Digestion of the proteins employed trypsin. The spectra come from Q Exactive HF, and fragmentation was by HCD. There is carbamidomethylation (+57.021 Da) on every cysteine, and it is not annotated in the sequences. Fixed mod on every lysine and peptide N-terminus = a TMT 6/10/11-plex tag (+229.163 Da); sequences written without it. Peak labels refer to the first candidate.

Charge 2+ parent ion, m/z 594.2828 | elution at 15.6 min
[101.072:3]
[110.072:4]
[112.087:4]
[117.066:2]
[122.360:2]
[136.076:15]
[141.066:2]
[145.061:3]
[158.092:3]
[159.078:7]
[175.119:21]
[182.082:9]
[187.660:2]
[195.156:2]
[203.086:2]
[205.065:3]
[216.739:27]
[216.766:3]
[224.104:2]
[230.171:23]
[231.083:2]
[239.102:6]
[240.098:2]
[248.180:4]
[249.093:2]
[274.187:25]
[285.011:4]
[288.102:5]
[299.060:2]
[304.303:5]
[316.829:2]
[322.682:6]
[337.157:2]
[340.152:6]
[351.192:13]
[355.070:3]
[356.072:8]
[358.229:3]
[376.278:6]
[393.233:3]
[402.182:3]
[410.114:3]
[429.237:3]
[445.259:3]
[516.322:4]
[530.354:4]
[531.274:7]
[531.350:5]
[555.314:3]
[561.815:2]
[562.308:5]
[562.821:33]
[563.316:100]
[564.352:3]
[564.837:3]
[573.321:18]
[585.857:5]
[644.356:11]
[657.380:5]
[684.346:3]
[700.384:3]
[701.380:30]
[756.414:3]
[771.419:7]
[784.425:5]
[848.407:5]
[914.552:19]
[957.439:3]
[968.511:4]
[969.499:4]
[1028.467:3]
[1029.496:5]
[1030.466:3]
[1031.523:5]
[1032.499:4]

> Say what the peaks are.
182.082 is y1 +Y | 239.102 is y2 +G | 340.152 is y3 +T | 358.229 is b2 +GA | 445.259 is b3 +S | 573.321 is b4 +Q | 644.356 is b5 +A | 701.380 is b6 +G | 848.407 is b7 +M[+15.9949] | 555.314 is b4-H2O | 684.346 is b6-NH3 | 101.072 is imm. Q | 136.076 is imm. Y | 230.171 is tag ion

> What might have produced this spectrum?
{"GASQAGM[+15.9949]TGY": "99%"}

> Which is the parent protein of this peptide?
Transgelin-2 (Tagln2, Q5XFX0), residues 183 to 192 (other genes whose proteins hold it: 2).

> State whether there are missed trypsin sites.
No.

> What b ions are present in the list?
b2, b3, b4, b5, b6 and b7.

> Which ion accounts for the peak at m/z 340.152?
Assignment for m/z 340.152: y3, i.e. the last 3 residues (TGY), charge 1+.